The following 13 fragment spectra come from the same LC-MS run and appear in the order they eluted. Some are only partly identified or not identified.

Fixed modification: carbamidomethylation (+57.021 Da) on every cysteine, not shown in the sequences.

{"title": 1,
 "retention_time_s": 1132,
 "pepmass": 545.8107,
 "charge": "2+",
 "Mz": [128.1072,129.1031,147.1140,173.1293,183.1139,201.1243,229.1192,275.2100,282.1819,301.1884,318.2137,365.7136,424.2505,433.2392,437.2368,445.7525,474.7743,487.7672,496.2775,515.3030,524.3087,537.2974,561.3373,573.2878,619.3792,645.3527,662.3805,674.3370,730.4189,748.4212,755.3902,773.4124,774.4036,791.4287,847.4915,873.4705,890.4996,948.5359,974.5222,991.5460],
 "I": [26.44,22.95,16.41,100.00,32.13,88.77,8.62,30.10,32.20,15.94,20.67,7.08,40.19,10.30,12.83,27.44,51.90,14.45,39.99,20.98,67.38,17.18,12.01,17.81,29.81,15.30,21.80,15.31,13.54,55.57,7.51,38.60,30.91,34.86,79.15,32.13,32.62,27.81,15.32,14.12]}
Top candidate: VTVETKDK(+43.01)K
ID confidence: 90%
Marked peaks:
ion	m/z
y1	147.11
y2	318.21
y3	433.24
y4	561.34
y5	662.38
y6	791.43
y7	890.50
y7++	445.75
y8	991.55
y8++	496.28
b2	201.12
b7	773.41
y1-H2O	129.10
y2-NH3	301.19
y5-NH3	645.35
y6-NH3	774.40
y7-NH3	873.47
y7-NH3++	437.24
y8-NH3	974.52
y8-NH3++	487.77
b2-H2O	183.11
b3-H2O	282.18
b7-H2O	755.39
a2	173.13
precursor-NH3++	537.30
internal-VE	229.12

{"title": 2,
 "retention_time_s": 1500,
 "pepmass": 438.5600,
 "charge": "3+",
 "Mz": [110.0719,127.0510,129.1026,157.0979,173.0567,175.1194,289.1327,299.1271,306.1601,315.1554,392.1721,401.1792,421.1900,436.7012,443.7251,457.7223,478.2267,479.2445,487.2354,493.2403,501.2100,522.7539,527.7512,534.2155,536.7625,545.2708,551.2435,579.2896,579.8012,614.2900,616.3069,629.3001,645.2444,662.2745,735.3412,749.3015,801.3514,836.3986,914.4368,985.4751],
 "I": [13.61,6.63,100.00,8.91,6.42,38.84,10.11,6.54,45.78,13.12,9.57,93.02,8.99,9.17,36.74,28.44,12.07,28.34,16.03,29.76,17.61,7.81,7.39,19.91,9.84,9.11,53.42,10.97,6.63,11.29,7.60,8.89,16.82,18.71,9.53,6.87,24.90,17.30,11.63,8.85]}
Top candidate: GVLAHTSNICNK
ID confidence: 90%
Marked peaks:
ion	m/z
y3	421.19
y6	735.34
y7	836.40
y8++	487.24
y9++	522.75
y10++	579.29
b2	157.10
y8-H2O++	478.23
a2	129.10
immonium H	110.07

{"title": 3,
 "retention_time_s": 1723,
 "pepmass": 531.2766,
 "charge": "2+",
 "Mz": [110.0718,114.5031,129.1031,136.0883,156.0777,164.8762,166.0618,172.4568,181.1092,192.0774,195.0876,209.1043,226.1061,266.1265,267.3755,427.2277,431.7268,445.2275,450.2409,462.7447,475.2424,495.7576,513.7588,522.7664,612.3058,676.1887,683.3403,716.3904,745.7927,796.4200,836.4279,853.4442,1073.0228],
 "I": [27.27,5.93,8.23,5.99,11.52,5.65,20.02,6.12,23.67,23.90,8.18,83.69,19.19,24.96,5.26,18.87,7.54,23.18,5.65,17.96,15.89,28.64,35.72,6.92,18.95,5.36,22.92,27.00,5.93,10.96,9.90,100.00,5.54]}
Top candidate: AHGLAHRYH
ID confidence: 99%
Marked peaks:
ion	m/z
y1	156.08
y3	475.24
y4	612.31
y5	683.34
y6	796.42
y7	853.44
y7++	427.23
y8++	495.76
b2	209.10
b3	266.13
y7-NH3	836.43
b8-NH3++	445.23
a2	181.11
precursor-NH3++	522.77
internal-HG	195.09
immonium H	110.07

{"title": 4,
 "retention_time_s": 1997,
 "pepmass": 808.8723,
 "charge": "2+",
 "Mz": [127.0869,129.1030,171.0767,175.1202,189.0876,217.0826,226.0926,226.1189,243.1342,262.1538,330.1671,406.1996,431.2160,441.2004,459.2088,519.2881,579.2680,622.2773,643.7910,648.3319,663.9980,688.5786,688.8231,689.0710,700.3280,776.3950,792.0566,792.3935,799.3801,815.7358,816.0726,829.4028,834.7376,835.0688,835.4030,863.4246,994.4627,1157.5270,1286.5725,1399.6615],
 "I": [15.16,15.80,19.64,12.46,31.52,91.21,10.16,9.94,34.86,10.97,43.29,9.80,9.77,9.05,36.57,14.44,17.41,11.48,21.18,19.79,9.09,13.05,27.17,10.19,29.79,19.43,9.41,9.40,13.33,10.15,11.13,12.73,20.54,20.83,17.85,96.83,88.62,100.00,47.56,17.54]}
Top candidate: SELEYMSQEEKSR picked at isotope +1
ID confidence: 99%
Marked peaks:
ion	m/z
y1	175.12
y2	262.15
y4	519.29
y5	648.33
y6	776.40
y7	863.42
y8	994.46
y9	1157.53
y9++	579.27
y10	1286.57
y10++	643.79
y11	1399.66
y11++	700.33
b2	217.08
b3	330.17
b4	459.21
b5	622.28
b4-H2O	441.20
a2	189.09
a4	431.22
internal-EL	243.13
internal-LEY	406.20

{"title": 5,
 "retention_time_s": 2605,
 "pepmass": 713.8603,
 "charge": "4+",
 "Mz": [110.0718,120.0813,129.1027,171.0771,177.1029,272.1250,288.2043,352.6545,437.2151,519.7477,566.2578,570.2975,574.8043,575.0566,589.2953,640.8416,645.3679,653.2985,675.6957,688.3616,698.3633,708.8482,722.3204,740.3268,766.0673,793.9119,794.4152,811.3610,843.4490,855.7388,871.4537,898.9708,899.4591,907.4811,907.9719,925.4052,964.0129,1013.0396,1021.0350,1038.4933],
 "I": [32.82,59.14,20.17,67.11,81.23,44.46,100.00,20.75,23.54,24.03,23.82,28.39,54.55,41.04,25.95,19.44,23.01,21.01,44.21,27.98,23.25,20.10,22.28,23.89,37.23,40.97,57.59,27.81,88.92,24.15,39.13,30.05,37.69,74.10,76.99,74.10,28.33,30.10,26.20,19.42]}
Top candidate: HGEIESSANLQVEERKQEVVEGDLR picked at isotope +1
ID confidence: 95%
Marked peaks:
ion	m/z
y2	288.20
y5	589.30
y6	688.36
y13++	793.91
y14++	843.45
y15++	907.48
y16++	964.01
y17++	1021.04
b4	437.22
b5	566.26
b6	653.30
b7	740.33
b8	811.36
b9	925.41
b10	1038.49
b10++	519.75
y8-NH3	899.46
y15-NH3++	898.97
b7-H2O	722.32
immonium H	110.07
y13++ isotope	794.42

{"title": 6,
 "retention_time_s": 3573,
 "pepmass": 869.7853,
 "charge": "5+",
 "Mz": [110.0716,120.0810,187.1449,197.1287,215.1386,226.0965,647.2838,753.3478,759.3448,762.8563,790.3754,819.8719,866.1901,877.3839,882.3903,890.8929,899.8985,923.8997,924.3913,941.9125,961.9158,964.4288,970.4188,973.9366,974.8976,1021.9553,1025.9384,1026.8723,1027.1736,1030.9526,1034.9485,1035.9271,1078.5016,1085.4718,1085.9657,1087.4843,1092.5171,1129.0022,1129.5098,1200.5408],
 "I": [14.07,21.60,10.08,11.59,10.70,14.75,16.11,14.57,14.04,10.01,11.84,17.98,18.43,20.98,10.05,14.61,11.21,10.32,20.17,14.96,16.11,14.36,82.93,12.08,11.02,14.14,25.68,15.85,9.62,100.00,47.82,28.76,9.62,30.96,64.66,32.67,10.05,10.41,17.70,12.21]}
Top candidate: LTEATDHTPSFHGSETSFDLTEGEDDDFSRLDHASSSSSK picked at isotope +2
ID confidence: 90%
Marked peaks:
ion	m/z
y8	790.38
y15++	819.87
y16++	877.38
y17++	941.91
y18++	970.42
y18+++	647.28
y19++	1034.95
y20++	1085.47
b2	215.14
b11	1200.54
b17++	899.90
b19++	1030.95
b20++	1087.48
y14-H2O++	753.35
y18-NH3++	961.92
y19-H2O++	1025.94
b2-H2O	197.13
b17-H2O++	890.89
b18-H2O++	964.43
b19-H2O++	1021.96
b20-H2O++	1078.50
b21-H2O++	1129.00
a2	187.14
immonium H	110.07
immonium F	120.08
y20++ isotope	1085.97
b21-H2O++ isotope	1129.51

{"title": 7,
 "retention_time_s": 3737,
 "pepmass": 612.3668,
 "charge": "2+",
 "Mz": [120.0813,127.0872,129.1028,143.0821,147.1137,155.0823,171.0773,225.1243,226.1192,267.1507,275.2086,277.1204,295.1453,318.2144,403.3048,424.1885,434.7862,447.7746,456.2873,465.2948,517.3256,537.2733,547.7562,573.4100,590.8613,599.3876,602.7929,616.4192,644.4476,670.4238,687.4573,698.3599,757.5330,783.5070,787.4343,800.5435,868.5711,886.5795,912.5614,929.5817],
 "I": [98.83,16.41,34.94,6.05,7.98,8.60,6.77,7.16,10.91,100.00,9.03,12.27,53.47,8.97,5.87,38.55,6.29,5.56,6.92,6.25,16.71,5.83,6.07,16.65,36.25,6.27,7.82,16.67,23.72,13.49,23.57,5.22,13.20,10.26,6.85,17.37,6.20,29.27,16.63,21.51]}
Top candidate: FFELAGLK(+43.01)KK
ID confidence: 35%
Other possibilities: FFELAGLKK(+43.01)K 25%
The fragments leave the site open.
Marked peaks, taking the likeliest candidate:
ion	m/z
y1	147.11
y2	275.21
y5	616.42
y6	687.46
y7	800.54
y8	929.58
y8++	465.29
b2	295.15
b3	424.19
b4	537.27
y1-H2O	129.10
y5-NH3	599.39
y6-NH3	670.42
y7-NH3	783.51
y8-NH3	912.56
y8-H2O++	456.29
a2	267.15
internal-FE	277.12
immonium F	120.08

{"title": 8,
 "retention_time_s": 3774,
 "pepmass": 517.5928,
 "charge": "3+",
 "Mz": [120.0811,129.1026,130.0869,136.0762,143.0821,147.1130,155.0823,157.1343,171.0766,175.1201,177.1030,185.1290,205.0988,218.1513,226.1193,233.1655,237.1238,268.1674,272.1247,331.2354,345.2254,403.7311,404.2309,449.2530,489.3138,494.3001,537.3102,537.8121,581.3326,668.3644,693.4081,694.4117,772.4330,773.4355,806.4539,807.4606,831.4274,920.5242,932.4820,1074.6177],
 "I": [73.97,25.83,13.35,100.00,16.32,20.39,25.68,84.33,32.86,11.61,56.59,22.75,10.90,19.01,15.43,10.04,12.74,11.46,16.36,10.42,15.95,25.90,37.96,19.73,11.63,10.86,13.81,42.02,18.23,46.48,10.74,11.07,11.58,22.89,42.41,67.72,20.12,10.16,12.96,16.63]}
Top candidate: ALSSMGATYSSYLAK picked at isotope +1
ID confidence: 99%
Marked peaks:
ion	m/z
y1	147.11
y2	218.15
y3	331.24
y4	494.30
y5	581.33
y6	668.36
y7	831.43
y8	932.48
b2	185.13
y1-H2O	129.10
y1-NH3	130.09
a2	157.13
immonium Y	136.08

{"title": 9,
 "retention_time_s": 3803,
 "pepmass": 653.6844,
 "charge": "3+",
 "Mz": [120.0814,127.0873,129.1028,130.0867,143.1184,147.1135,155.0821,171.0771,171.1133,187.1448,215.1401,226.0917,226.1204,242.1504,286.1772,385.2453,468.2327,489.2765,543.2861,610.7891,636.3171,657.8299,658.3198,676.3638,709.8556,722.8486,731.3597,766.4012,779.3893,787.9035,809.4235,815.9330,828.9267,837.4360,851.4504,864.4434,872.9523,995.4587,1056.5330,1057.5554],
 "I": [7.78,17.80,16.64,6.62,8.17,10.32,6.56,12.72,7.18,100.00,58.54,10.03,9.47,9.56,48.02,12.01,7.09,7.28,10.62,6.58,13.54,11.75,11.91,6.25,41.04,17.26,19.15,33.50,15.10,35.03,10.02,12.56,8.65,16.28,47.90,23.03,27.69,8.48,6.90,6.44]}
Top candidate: TLAVLFADRPADAEGGGK(+43.01)K
ID confidence: 25%
Marked peaks:
ion	m/z
y1	147.11
y5	489.28
y13++	657.83
y14++	731.36
y15++	787.90
y16++	837.44
y17++	872.95
b2	215.14
b3	286.18
b4	385.25
y1-H2O	129.10
y1-NH3	130.09
y14-NH3++	722.85
y15-NH3++	779.39
y16-NH3++	828.93
y17-NH3++	864.44
a2	187.14
internal-AV-CO	143.12
internal-AV	171.11
immonium F	120.08

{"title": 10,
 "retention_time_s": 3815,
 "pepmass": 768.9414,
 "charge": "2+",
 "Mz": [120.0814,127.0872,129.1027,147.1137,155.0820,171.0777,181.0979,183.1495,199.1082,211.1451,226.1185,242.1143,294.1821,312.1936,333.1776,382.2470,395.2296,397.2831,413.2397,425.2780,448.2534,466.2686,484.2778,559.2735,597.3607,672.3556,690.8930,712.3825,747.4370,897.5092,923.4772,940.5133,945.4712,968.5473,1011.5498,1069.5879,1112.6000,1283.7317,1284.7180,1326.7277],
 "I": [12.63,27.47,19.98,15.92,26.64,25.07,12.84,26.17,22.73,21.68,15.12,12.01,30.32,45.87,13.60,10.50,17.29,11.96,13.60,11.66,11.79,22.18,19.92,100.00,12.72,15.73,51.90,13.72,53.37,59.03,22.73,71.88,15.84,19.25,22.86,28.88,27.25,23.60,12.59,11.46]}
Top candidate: IPTLTAPK(+43.01)IPEGEK
ID confidence: 90%
Marked peaks:
ion	m/z
y1	147.11
y3	333.18
y5	559.27
y6	672.36
y8	940.51
y9	1011.55
y10	1112.60
y12	1326.73
b2	211.15
b3	312.19
b4	425.28
b6	597.36
y1-H2O	129.10
y8-NH3	923.48
b3-H2O	294.18
a2	183.15
a4	397.28
internal-PT-H2O	181.10
internal-PT	199.11
internal-PK(+43.01)I	382.25
internal-PTLT	413.24
internal-PTLTA	484.28

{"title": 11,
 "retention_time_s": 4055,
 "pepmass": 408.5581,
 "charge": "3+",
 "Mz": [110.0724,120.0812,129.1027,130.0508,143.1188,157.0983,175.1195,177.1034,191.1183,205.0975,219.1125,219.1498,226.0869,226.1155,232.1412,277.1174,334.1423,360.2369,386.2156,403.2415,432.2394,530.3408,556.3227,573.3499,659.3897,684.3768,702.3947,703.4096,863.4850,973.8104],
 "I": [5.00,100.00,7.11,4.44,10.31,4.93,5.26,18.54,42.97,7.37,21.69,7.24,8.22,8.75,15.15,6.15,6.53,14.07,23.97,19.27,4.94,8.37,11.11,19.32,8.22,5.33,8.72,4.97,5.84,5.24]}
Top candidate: unidentified

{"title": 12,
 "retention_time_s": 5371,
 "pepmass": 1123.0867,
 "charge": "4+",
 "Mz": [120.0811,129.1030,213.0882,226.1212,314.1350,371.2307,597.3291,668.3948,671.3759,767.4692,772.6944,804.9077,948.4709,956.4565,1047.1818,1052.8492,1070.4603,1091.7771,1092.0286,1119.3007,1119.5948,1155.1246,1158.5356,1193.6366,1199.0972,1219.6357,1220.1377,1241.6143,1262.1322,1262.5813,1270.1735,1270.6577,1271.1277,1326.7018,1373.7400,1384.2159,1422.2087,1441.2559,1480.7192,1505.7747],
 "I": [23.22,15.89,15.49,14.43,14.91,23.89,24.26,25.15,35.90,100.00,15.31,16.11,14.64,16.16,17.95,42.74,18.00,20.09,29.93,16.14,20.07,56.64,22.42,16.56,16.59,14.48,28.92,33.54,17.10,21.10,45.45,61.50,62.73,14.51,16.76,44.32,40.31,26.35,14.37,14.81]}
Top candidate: KLEPTVVPEVEEEEIDITEPYHAERIVVLETTEPQVAEK picked at isotope +1
ID confidence: 90%
Marked peaks:
ion	m/z
y6	671.38
y20++	1155.12
y21++	1219.64
y23++	1326.70
y24++	1384.22
b3	371.23
b6	668.39
b7	767.47
b14++	804.91
y1-H2O	129.10
y21++ isotope	1220.14

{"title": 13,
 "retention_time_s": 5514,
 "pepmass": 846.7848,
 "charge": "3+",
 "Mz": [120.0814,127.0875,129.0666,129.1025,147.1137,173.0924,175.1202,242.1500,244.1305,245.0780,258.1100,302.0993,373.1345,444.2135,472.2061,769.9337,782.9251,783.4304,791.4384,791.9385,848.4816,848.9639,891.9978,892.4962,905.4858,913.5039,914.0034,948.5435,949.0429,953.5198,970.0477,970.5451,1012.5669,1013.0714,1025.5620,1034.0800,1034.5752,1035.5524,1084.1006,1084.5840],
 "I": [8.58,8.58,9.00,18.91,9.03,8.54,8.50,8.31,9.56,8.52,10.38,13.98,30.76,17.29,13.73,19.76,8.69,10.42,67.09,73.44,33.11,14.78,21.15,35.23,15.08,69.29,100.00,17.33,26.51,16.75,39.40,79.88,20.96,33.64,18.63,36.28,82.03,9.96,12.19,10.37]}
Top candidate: AGEDVQIMIPFK(+43.01)GRPPPTVTWR
ID confidence: 35%
Marked peaks:
ion	m/z
y1	175.12
y8	953.52
y13++	791.44
y15++	913.50
y16++	970.05
y17++	1034.08
b2	129.07
b3	258.11
b4	373.13
b5	472.21
y13-NH3++	782.93
y17-NH3++	1025.56
a5	444.21
internal-GED	302.10
immonium F	120.08
y13-NH3++ isotope	783.43
y13++ isotope	791.94
y15++ isotope	914.00
y16++ isotope	970.55
y17++ isotope	1034.58

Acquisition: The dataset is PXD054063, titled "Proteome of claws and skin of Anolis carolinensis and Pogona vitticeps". The study's record names Anolis carolinensis and Pogona vitticeps. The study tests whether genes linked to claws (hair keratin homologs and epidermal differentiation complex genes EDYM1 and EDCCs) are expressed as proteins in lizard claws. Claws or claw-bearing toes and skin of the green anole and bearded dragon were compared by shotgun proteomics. Sample conditions: material: back skin. The digestion used trypsin. Fragmentation: HCD; instrument: Orbitrap Exploris 480.